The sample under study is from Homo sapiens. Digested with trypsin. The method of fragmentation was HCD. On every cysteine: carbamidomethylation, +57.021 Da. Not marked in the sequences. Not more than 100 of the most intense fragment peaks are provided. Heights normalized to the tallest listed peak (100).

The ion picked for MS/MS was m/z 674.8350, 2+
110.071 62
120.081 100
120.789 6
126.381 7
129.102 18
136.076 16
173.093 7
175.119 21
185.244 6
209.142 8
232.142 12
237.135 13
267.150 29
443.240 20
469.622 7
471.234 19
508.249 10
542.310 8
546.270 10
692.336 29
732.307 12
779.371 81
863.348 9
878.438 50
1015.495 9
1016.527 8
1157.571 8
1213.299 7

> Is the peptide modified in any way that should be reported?
None to report.

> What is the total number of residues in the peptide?
12 residues.

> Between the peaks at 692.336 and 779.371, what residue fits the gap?
Taking the difference yields 87.035, in agreement with serine (S), residue mass 87.032.

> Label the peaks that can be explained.
y1 +R = 175.119; y2 +G = 232.142; y6 = 692.336; y7 +S = 779.371; y8 +V = 878.438; y9 +H = 1015.495; y9²⁺ = 508.249; b4 = 471.234; a4 = 443.240; int. HV-CO = 209.142; int. HV = 237.135; imm. H = 110.071; imm. Y = 136.076

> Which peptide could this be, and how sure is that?
1) YGLHVSPAYEGR | high, 99%

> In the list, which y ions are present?
y1, y2, y6, y7, y8 and y9.

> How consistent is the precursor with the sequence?
Theoretical m/z 674.8359; mass error -1.3 ppm.

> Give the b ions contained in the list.
b4.